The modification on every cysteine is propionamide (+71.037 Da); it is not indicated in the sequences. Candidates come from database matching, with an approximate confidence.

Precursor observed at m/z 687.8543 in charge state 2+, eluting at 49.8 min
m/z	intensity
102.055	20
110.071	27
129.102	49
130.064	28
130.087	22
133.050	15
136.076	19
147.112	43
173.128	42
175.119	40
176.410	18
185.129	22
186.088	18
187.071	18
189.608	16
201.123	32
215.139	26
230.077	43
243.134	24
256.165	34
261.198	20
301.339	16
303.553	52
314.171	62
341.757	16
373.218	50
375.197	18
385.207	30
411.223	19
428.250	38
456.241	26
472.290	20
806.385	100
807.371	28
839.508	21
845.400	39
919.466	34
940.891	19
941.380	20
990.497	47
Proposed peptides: {"AALEALGSCLNNK": "high, 99%"}
Monoisotopic mass: 1373.6973 Da | Error: -2.4 ppm | Intensity explained: 43% | Cleavages seen: 6 of 12 | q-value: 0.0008 | Source protein: Serine hydroxymethyltransferase, mitochondrial (SHMT2, Q3SZ20) | Protein positions: 83-95 | Organism: Bos taurus | Observed mass: 1373.694 Da
Interpreted peaks: 102.055 -> imm E, 129.102 -> y1-H2O, 130.087 -> y1-NH3, 147.112 -> y1, 256.165 -> b3, 314.171 -> internal ALE, 375.197 -> y3, 385.207 -> b4, 428.250 -> a5, 456.241 -> b5, 806.385 -> y7, 919.466 -> y8, 990.497 -> y9

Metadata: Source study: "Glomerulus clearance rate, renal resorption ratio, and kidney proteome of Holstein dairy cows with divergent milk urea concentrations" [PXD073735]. This sample is of Bos taurus origin. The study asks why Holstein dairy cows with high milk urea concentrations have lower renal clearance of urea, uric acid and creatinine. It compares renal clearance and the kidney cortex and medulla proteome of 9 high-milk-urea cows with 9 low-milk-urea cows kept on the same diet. Recorded for this sample: strain: German Holstein; material: kidney cortex and medulla; medium: total mixed ration, 15% crude protein. Protein cleavage by trypsin. Measurements were performed with Q Exactive HF as the instrument.